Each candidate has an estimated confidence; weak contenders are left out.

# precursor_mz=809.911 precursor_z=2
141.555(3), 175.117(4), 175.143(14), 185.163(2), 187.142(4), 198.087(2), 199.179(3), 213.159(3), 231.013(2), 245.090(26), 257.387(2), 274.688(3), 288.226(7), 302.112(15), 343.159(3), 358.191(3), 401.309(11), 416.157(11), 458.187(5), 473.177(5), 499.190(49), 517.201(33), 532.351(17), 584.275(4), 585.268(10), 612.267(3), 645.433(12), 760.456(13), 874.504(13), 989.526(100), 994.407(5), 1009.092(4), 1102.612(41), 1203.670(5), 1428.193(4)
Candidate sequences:
#1 GQLCDLNAELKRCR, probability 0.60
#2 something unlisted, probability 0.40
Interpreted peaks: y1 at 175.117 | int DLN at 343.159 | b5-H2O at 499.190 | b5 at 517.201 | y8 at 989.526 | y9 at 1102.612

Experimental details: Sample: Homo sapiens. Conditions of this sample: strain: HCT116; material: cells; treatment: doxorubicin and biotin; dose: doxorubicin 1 µM; biotin 50 µM; time: 24 h; medium: McCoy's 5A with dialyzed FBS; extract: streptavidin enrichment of biotinylated proteins. Proteins were digested with trypsin. What were the spectra measured on? Q Exactive. These are deconvoluted peaks, so an ion of higher charge, the precursor included, can appear at its 1+ m/z.